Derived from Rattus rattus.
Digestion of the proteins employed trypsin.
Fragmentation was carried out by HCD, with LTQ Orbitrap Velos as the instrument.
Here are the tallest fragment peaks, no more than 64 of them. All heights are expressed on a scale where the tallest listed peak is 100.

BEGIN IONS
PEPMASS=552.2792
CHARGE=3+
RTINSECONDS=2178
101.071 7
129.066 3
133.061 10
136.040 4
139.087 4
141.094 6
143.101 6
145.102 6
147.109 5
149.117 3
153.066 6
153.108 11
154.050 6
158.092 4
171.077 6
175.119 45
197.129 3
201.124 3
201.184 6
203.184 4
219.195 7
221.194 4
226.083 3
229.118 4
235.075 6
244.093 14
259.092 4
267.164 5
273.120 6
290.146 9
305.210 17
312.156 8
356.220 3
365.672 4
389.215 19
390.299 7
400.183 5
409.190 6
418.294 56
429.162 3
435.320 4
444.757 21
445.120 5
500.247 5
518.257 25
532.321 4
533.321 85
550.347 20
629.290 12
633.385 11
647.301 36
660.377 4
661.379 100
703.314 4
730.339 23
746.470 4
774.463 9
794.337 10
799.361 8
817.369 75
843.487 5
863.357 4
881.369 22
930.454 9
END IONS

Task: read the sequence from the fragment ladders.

Charge 3+ and m/z 552.2792 put the neutral mass of the precursor at 1653.816 Da.

The y ions, taken from the C-terminus, build up from water plus a proton (19.018):
y1 175.119: +156.101 = R
y2 290.146: +115.027 = D
y3 389.215: +99.069 = V
y4 518.257: +129.042 = E
y5 647.301: +129.044 = E
y6 794.337: +147.036 = M(+15.99)
y7 881.369: +87.032 = S
Final y -> MH+: 773.45 = a stretch of undetermined residues

Here is the b series, read from the N-terminus and starting from a proton (1.007):
b1 418.294: +417.287 = L/I with the terminal +304.21
b2 533.321: +115.027 = D
b3 661.379: +128.058 = Q
b4 774.463: +113.084 = L/I

Matched peptide: (itraq8)-IDQISM(ox)EEVDR. Calculated mass: 1653.819 Da. The masses do not tell L from I, so that choice is not read from the ladders.

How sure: 0.99
Annotation:
| m/z | ion |
|---|---|
| 175.119 | y1 |
| 290.146 | y2 |
| 389.215 | y3 |
| 518.257 | y4 |
| 647.301 | y5 |
| 794.337 | y6 |
| 881.369 | y7 |
| 418.294 | b1 |
| 533.321 | b2 |
| 661.379 | b3 |
| 774.463 | b4 |
| 158.092 | y1-NH3 |
| 273.120 | y2-NH3 |
| 500.247 | y4-H2O |
| 629.290 | y5-H2O |
| 730.339 | y6-CH4SO |
| 817.369 | y7-CH4SO |
| 863.357 | y7-H2O |
| 930.454 | y8-CH4SO |
| 843.487 | b5-H2O |
| 390.299 | a1 |
| 633.385 | a3 |
| 746.470 | a4 |
| 201.124 | internal-IS |
| 229.118 | internal-EV |
| 235.075 | internal-SM(ox) |
| 244.093 | internal-DQ |
| 259.092 | internal-EE |
| 101.071 | imm(Q) |
| 305.210 | intact tag |